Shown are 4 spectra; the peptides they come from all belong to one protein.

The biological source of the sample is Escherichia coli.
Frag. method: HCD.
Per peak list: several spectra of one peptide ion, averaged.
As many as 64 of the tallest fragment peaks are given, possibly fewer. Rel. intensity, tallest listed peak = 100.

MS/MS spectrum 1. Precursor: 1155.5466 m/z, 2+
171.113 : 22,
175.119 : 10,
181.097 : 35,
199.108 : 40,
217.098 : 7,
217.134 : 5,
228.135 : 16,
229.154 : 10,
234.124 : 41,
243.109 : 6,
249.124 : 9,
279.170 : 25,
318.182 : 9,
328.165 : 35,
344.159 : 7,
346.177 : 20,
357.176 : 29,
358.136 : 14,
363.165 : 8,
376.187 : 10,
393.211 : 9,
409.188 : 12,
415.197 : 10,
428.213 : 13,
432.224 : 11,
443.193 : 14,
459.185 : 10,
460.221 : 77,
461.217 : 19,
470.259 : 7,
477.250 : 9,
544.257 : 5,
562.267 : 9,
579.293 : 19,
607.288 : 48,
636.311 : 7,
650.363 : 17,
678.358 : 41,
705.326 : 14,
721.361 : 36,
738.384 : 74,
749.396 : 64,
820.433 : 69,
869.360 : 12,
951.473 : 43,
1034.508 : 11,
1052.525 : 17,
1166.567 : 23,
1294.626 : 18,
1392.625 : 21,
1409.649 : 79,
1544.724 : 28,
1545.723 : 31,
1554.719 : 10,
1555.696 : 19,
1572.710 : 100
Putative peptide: INELAHAAMTNQDYPTFNFL
ID confidence: near certain
Peak annotations: 279.17 y2 | 393.21 y3 | 738.38 y6 | 228.14 b2 | 357.18 b3 | 470.26 b4 | 678.36 b6 | 749.40 b7 | 820.43 b8 | 951.47 b9 | 1052.53 b10 | 1166.57 b11 | 1294.63 b12 | 1409.65 b13 | 705.33 b13^2 | 1572.71 b14 | 376.19 y3-NH3 | 721.36 y6-NH3 | 1034.51 b10-H2O | 1392.63 b13-NH3 | 1554.72 b14-H2O | 1555.70 b14-NH3 | 650.36 a6 | 1544.72 a14 | 171.11 internal PT-CO | 181.10 internal PT-H2O | 199.11 internal PT | 243.11 internal NQ | 249.12 internal TF | 328.17 internal PTF-H2O | 344.16 internal TNQ | 346.18 internal PTF | 358.14 internal NQD | 363.17 internal TFN | 409.19 internal FNF | 428.21 internal NELA | 459.19 internal TNQD | 460.22 internal PTFN | 607.29 internal PTFNF | 461.22 internal PTFN iso1 | 1545.72 a14 iso1

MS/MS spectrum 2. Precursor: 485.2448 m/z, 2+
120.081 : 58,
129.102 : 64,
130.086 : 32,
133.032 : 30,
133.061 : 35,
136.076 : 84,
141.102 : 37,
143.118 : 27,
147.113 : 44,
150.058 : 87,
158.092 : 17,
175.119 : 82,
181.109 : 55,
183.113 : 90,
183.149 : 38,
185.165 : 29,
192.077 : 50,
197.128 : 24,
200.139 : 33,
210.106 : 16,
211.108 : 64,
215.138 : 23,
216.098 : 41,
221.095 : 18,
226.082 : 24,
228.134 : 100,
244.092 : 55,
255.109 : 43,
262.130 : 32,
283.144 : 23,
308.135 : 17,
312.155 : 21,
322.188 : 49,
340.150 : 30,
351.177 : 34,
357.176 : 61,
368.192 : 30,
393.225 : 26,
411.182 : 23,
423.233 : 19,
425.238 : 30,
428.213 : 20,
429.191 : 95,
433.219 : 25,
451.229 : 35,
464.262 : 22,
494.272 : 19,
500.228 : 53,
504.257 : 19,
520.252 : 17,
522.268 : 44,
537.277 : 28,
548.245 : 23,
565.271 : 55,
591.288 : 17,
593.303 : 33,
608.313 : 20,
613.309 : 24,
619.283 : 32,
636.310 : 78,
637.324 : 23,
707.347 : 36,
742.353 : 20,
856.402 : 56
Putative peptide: INELAHAAM
ID confidence: near certain
Peak annotations: 150.06 y1 | 221.10 y2 | 429.19 y4 | 500.23 y5 | 613.31 y6 | 742.35 y7 | 856.40 y8 | 228.13 b2 | 357.18 b3 | 411.18 y4-H2O | 211.11 b2-NH3 | 340.15 b3-NH3 | 200.14 a2 | 322.19 internal LAH | 351.18 internal AHAA | 393.23 internal LAHA | 428.21 internal NELA | 451.23 internal ELAH

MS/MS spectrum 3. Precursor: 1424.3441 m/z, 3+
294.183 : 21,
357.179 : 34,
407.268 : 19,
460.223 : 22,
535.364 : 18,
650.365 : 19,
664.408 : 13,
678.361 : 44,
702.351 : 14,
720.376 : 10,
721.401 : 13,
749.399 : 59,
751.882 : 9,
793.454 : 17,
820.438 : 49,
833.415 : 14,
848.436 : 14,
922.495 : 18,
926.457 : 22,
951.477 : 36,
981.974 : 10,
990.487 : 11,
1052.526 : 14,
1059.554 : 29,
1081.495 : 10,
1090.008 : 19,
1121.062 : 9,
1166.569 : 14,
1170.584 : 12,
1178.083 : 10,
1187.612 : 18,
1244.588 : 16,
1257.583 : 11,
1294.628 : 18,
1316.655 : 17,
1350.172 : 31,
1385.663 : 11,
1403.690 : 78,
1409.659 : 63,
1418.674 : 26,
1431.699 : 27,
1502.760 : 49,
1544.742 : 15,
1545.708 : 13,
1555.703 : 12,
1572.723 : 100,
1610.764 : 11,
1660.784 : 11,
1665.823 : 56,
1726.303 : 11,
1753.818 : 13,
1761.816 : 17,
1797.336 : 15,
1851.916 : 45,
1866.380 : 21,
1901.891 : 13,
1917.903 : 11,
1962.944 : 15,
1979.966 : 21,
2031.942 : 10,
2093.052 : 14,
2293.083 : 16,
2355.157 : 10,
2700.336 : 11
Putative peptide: INELAHAAMTNQDYPTFNFLQWYVSEQHEEEKLFK
ID confidence: near certain
Peak annotations: 294.18 y2 | 407.27 y3 | 535.36 y4 | 664.41 y5 | 793.45 y6 | 922.50 y7 | 1059.55 y8 | 1187.61 y9 | 1316.66 y10 | 1403.69 y11 | 702.35 y11^2 | 1502.76 y12 | 751.88 y12^2 | 1665.82 y13 | 833.42 y13^2 | 1851.92 y14 | 926.46 y14^2 | 1979.97 y15 | 990.49 y15^2 | 2093.05 y16 | 1350.17 y21^2 | 1431.70 y22^2 | 1660.78 y26^2 | 1726.30 y27^2 | 1761.82 y28^2 | 1797.34 y29^2 | 357.18 b3 | 678.36 b6 | 749.40 b7 | 820.44 b8 | 951.48 b9 | 1052.53 b10 | 1166.57 b11 | 1294.63 b12 | 1409.66 b13 | 1572.72 b14 | 1917.90 b17 | 2031.94 b18 | 1090.01 b19^2 | 1170.58 y9-NH3 | 1962.94 y15-NH3 | 981.97 y15-NH3^2 | 1544.74 y24-NH3^2 | 1555.70 b14-NH3 | 1081.50 b19-NH3^2 | 650.37 a6 | 721.40 a7 | 1418.67 prec-NH3^3 | 460.22 internal PTFN | 720.38 internal PTFNFL

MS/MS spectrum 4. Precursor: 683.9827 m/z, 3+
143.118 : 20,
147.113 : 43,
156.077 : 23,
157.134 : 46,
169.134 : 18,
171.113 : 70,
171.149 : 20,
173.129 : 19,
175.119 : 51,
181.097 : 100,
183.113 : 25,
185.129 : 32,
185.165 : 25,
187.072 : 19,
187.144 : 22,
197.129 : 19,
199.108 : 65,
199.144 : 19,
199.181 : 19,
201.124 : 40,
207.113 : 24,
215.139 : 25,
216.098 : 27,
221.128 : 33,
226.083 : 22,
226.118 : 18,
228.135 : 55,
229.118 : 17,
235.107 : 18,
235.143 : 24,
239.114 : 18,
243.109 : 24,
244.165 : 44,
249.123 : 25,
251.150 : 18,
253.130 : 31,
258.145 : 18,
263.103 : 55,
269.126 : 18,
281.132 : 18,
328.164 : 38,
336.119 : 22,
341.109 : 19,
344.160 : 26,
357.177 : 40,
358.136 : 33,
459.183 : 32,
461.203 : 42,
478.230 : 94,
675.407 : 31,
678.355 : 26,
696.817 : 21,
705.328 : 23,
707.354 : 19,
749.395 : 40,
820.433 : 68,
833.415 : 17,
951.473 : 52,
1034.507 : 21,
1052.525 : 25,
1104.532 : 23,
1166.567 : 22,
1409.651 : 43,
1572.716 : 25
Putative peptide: INELAHAAMTNQDYPTFN
ID confidence: near certain
Peak annotations: 478.23 y4 | 228.14 b2 | 357.18 b3 | 678.36 b6 | 749.40 b7 | 820.43 b8 | 951.47 b9 | 1052.53 b10 | 1166.57 b11 | 1409.65 b13 | 705.33 b13^2 | 1572.72 b14 | 263.10 y2-NH3 | 461.20 y4-NH3 | 1034.51 b10-H2O | 696.82 b13-NH3^2 | 344.16 internal TNQ | 358.14 internal NQD | 459.18 internal TNQD

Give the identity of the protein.
Bacterial non-heme ferritin (ftnA, P0A998).

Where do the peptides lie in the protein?
INELAHAAM (101-109), INELAHAAMTNQDYPTFN (101-118), INELAHAAMTNQDYPTFNFL (101-120), INELAHAAMTNQDYPTFNFLQWYVSEQHEEEKLFK (101-135).

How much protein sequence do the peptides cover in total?
Coverage 21% (35/165 residues).